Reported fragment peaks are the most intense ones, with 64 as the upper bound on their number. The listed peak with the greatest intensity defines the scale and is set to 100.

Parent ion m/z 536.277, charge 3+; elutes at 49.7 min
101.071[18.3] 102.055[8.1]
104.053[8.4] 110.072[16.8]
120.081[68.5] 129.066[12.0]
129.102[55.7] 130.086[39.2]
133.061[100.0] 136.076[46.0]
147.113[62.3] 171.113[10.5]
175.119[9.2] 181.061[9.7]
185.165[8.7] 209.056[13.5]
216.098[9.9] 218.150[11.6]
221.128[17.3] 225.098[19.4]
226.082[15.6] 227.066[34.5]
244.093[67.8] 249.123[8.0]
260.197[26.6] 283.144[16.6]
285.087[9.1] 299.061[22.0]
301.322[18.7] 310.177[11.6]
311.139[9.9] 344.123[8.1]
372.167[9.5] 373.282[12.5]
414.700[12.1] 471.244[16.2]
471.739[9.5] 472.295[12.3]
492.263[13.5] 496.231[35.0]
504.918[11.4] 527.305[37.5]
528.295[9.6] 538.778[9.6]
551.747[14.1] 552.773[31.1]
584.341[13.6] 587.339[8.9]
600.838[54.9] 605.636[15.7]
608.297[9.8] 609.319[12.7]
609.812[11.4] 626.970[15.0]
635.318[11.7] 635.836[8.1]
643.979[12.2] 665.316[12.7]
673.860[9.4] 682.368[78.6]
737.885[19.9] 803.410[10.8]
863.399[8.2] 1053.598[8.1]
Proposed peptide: DQYFMQRHQLLK [0.99]
Matched intensity: 54%; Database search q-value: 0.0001; Protein: STE20-like serine/threonine-protein kinase (Slk, O54988); Organism: Mus musculus; Precursor neutral mass: 1605.809 Da; Order not shown by the fragments: D1-Q2, M5-Q9
Fragment annotation:
m/z 101.07: immonium Q
m/z 104.05: immonium M
m/z 110.07: immonium H
m/z 120.08: immonium F
m/z 129.10: y1-H2O
m/z 130.09: y1-NH3
m/z 136.08: immonium Y
m/z 147.11: y1
m/z 216.10: a2
m/z 226.08: b2-H2O
m/z 227.07: b2-NH3
m/z 244.09: b2
m/z 260.20: y2
m/z 283.14: internal YF-CO
m/z 311.14: internal YF
m/z 373.28: y3
m/z 527.31: y8^2
m/z 600.84: y9^2
m/z 665.32: b10-H2O^2
m/z 673.86: y10-NH3^2
m/z 682.37: y10^2
m/z 737.89: y11-NH3^2
m/z 1053.60: y8

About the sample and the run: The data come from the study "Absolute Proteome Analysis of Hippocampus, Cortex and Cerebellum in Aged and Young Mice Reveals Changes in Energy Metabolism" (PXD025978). Sampled organism(s): Mus musculus. Sample details: strain: C57BL/10J; extract: SDS lysate, MED FASP LysC and trypsin digest. Proteins were cut into peptides with trypsin. How were the spectra acquired? On Q Exactive HF, using HCD.